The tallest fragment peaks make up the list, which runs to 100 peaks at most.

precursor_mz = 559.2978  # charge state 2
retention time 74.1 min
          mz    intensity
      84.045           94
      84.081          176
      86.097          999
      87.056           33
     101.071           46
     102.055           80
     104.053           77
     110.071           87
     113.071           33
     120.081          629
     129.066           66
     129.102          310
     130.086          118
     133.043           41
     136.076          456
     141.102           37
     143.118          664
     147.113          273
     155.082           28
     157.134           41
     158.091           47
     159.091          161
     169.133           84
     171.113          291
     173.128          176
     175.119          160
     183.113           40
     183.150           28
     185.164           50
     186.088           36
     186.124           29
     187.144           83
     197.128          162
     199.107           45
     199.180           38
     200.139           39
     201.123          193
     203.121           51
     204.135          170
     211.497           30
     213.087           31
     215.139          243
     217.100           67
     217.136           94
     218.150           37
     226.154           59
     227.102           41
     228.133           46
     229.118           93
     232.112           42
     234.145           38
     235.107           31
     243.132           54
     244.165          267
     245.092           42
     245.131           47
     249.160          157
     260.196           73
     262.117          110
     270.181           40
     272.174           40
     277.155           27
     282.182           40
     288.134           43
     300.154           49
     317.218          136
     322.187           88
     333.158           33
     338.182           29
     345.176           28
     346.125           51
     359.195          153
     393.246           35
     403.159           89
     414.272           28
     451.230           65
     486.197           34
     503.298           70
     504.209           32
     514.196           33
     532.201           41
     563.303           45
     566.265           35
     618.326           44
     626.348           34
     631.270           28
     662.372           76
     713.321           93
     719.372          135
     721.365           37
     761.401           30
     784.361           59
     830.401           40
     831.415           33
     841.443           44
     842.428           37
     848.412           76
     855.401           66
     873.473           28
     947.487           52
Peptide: GIVETDWIGK
Probability correct: 0.99
Molecular formula: C51H80N12O16
Precursor error: -0.4 ppm
Explained intensity: 42%
Bond coverage: 8 of 9
Residues the ladder does not order: G1-I2
Assigned peaks: 147.113: y1+, 204.135: y2+, 317.218: y3+, 503.298: y4+, 618.326: y5+, 719.372: y6+, 848.412: y7+, 947.487: y8+, 171.113: b2+, 270.181: b3+, 129.102: y1-H2O+, 130.086: y1-NH3+, 186.124: y2-H2O+, 830.401: y7-H2O+, 143.118: a2+, 346.125: internal ETD, 403.159: internal TDW, 532.201: internal ETDW, 84.045: E-H2O immonium, 84.081: K-NH3 immonium, 86.097: L/I immonium, 102.055: E immonium, 159.091: W immonium

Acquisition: Experimental condition: organism: human gut metagenome; material: feces. Proteins were proteolysed with trypsin. Recorded on Q Exactive HF.